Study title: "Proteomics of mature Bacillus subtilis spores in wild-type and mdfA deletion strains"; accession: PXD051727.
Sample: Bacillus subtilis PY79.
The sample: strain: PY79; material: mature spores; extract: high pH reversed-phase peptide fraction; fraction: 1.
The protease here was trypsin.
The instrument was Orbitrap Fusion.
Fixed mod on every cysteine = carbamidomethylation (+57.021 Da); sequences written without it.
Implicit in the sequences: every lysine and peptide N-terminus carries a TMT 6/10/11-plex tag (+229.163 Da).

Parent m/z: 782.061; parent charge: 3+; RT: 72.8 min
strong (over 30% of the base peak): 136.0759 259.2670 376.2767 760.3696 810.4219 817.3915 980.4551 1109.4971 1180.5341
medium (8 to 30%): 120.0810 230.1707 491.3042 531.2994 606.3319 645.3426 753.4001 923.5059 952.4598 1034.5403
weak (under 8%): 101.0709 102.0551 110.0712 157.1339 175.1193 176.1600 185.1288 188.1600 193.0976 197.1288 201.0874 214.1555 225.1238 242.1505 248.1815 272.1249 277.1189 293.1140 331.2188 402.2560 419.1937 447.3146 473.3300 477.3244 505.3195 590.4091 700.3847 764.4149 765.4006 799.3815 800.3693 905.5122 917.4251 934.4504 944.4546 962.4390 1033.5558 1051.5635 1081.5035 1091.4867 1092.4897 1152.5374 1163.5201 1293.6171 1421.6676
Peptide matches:
1. TAENDGYEAIQLGFDDK (prob. 99%)
Formula: C97[13C]8H160N22[15N]2O36 | Intensity explained: 81% | Bonds covered: 16 of 16 | Precursor neutral mass: 2343.161 Da
Interpreted peaks:
Q immonium: 101.0709
E immonium: 102.0551
F immonium: 120.0810
Y immonium: 136.0759
int(AI-CO): 157.1339
int(AI): 185.1288
int(AE): 201.0874
int(IQ-CO): 214.1555
intact tag: 230.1707
int(IQ): 242.1505
int(YE): 293.1140
b1: 331.2188
y1: 376.2767
b2: 402.2560
y2: 491.3042
b3: 531.2994
y3: 606.3319
b4: 645.3426
y4: 753.4001
b5: 760.3696
b6-H2O: 799.3815
b6-NH3: 800.3693
y5: 810.4219
b6: 817.3915
y6: 923.5059
a7: 952.4598
b7-H2O: 962.4390
b7: 980.4551
y7-H2O: 1033.5558
y7-NH3: 1034.5403
y7: 1051.5635
a8: 1081.5035
b8-H2O: 1091.4867
b8: 1109.4971
a9: 1152.5374
b9: 1180.5341
b10: 1293.6171
b11: 1421.6676